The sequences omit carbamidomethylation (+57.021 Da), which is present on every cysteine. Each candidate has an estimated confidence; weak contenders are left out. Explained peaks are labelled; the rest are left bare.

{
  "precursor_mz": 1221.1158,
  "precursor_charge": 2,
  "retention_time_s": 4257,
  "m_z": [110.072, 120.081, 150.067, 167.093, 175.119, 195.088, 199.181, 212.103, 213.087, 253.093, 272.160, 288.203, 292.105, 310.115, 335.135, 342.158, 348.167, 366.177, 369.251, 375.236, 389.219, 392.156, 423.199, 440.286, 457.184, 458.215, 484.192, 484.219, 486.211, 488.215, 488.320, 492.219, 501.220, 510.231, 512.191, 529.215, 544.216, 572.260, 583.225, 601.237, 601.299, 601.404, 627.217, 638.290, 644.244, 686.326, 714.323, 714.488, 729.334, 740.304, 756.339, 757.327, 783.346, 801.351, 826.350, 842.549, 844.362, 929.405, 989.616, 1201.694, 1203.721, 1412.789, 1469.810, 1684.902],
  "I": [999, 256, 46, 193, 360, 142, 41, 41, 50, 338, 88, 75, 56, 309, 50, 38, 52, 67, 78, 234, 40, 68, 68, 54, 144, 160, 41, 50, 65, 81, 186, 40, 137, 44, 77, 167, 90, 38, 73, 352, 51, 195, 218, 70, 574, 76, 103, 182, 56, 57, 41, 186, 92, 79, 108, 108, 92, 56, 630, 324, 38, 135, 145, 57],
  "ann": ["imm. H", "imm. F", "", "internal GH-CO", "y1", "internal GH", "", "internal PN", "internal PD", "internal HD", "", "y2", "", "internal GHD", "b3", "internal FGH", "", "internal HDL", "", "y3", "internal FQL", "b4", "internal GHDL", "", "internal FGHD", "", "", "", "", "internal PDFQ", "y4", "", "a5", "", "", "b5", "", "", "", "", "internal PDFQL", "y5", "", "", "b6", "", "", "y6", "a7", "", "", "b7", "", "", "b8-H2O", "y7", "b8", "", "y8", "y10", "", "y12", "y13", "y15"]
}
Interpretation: [Carbamyl]-GSFGHDLSQGPNPDFQLLLSLR
Probability: 99%
Next best: none in contention
PTMs: carbamylation on the N-terminus | Molecular formula: C108H165N31O34 | Backbone bonds with an ion: 17 of 21 | From protein: Pyridoxal phosphate homeostasis protein (PLPBP, O94903) | Position in protein: 184-205

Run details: Biological source: Homo sapiens. Sample details: clinical group: histologically normal; time: adult; material: monocytes; extract: basic reversed-phase peptide fractionation; method: basic reversed-phase fractionation, LTQ Orbitrap Velos; fraction: 01. Fragmented by HCD.